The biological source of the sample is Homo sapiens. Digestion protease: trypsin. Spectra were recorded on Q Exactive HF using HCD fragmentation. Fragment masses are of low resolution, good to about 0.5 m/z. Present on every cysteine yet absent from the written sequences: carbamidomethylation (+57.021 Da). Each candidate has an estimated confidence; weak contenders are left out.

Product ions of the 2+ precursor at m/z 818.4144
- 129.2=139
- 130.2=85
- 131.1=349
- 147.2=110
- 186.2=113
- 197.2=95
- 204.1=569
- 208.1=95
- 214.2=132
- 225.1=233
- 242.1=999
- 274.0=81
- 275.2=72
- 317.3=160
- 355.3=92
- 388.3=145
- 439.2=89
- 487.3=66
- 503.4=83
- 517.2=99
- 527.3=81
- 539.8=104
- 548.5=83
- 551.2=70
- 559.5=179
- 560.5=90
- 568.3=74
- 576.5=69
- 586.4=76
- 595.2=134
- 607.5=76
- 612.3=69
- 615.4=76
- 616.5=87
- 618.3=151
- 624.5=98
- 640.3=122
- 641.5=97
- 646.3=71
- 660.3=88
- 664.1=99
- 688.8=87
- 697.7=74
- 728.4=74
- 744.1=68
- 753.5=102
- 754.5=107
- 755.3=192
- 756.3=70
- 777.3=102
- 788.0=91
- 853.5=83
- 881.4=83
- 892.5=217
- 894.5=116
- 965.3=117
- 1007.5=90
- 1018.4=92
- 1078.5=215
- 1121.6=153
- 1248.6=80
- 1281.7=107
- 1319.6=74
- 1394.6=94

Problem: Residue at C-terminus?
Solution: Lysine, i.e. K.

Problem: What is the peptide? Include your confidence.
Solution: LQICTQHHTEAIGK
Confidence in the match: high

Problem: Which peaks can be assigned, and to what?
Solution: 129.2 is y1-H2O, 147.2 is y1, 186.2 is y2-H2O, 204.1 is y2, 214.2 is a2, 225.1 is b2-NH3, 242.1 is b2, 317.3 is y3, 355.3 is b3, 388.3 is y4, 487.3 is a4, 517.2 is y5, 618.3 is y6, 660.3 is b11++, 755.3 is y7, 756.3 is y7 13C, 881.4 is b7, 892.5 is y8, 1018.4 is b8, 1121.6 is y10, 1248.6 is b10, 1281.7 is y11, 1319.6 is b11, 1394.6 is y12

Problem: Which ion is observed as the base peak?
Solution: Ion b2 is the peak at m/z 242.1: the first 2 residues (LQ), charge 1+.

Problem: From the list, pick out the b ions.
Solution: b2, b3, b7, b8, b10 and b11.